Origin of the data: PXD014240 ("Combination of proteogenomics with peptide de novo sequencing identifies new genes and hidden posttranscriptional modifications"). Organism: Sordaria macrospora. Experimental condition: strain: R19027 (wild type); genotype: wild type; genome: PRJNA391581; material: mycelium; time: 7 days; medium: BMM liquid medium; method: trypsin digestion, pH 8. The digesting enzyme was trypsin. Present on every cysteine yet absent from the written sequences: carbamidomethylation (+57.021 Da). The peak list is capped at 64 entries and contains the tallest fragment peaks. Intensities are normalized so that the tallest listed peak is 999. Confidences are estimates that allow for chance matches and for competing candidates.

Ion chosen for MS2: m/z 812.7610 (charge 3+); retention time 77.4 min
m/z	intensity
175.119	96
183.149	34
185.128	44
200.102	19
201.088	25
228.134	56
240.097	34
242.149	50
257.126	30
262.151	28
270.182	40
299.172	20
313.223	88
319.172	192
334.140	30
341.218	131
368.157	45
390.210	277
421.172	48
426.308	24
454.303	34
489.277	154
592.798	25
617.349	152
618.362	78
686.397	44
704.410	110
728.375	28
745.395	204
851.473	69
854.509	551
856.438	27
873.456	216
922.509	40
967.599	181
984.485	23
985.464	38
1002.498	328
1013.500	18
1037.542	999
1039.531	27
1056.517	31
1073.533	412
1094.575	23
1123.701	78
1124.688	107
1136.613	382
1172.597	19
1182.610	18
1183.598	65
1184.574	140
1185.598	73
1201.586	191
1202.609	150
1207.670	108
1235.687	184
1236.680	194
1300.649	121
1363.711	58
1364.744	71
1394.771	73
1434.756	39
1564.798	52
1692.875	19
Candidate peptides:
1. RLSFISFADVVQAEQQQVAGSR - almost certain
Calculated monoisotopic mass: 2435.2557 Da | Backbone bonds with an ion: 15 of 21 | From protein: Uncharacterized protein (SMACR_04373, A0A8S8ZHL8) | Residues whose order the peaks leave open: R1-S6
Fragment assignments: y1 = 175.119, int(QA) = 200.102, int(AE) = 201.088, int(VQ) = 228.134, int(QQ) = 257.126, y2 = 262.151, int(VQA) = 299.172, y3 = 319.172, int(FAD) = 334.140, y4 = 390.210, int(SFAD) = 421.172, y5 = 489.277, b6-H2O = 686.397, b6 = 704.410, y7-NH3 = 728.375, y7 = 745.395, b7 = 851.473, y8-NH3 = 856.438, y8 = 873.456, b8 = 922.509, y9-H2O = 984.485, y9-NH3 = 985.464, y9 = 1002.498, b9 = 1037.542, y10-NH3 = 1056.517, y10 = 1073.533, b10 = 1136.613, y11-NH3 = 1184.574, y11 = 1201.586, b11 = 1235.687, b11 M+1 = 1236.680, y12 = 1300.649, b13 = 1434.756